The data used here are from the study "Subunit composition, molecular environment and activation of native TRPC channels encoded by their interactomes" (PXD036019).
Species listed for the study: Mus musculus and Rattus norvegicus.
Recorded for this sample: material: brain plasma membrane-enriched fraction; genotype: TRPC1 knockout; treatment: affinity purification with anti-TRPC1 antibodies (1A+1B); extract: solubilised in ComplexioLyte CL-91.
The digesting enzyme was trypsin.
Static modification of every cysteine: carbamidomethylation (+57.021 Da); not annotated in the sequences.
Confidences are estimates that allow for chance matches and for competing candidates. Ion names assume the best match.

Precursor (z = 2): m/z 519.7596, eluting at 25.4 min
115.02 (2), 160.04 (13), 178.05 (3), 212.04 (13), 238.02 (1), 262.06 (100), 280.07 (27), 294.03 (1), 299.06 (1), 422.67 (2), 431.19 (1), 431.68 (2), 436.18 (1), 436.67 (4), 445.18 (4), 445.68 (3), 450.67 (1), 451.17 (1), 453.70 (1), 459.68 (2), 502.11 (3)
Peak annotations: none made
First choice: FNDSSIIDK [0.60]
Neutral mass: 1037.505 Da